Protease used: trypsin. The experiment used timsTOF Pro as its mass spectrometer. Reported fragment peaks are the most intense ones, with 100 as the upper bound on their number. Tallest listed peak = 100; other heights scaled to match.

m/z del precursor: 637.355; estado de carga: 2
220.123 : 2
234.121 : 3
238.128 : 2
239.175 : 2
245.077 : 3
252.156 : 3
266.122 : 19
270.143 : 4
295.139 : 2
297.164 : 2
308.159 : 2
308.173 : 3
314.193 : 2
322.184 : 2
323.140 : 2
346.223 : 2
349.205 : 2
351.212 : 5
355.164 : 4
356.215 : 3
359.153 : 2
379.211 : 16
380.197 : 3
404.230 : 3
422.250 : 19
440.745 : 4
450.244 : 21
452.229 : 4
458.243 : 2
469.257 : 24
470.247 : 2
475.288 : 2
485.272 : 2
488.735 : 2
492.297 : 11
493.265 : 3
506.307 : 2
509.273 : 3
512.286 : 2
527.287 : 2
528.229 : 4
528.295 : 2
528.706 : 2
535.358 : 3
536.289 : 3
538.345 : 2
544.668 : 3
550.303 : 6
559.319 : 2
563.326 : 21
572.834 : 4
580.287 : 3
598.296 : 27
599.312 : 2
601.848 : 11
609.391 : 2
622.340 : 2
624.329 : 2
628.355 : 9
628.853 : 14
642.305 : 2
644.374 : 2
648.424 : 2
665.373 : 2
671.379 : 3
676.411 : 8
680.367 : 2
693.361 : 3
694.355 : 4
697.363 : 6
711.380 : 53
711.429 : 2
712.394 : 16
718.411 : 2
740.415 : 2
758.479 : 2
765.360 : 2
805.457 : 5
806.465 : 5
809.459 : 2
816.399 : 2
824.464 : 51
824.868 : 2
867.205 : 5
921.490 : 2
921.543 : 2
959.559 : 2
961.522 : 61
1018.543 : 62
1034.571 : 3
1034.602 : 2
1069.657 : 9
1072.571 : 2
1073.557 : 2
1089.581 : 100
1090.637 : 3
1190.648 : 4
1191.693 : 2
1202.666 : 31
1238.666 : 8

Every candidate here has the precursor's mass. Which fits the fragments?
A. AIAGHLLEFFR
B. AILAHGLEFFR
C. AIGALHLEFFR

Best fit: A
Matched b and y ion counts: 14 for A, 12 for B and 12 for C.

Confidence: 0.99
Ion assignments: 1089.581 [y9]; 1018.543 [y8]; 961.522 [y7]; 711.380 [y5]; 824.464 [y6]; 1202.666 [y10]; 598.296 [y4]; 469.257 [y3]; 450.244 [b5]; 563.326 [b6]; 422.250 [a5]; 266.122 [internal AGH]; 628.355 [precursor-H2O²⁺]; 676.411 [b7]; 550.303 [b10²⁺]; 805.457 [b8]; 694.355 [y5-NH3]; 452.229 [y3-NH3]; 356.215 [internal LLE]; 536.289 [y9-H2O²⁺]; 308.173 [internal GHL]; 580.287 [y4-H2O]; 322.184 [y2]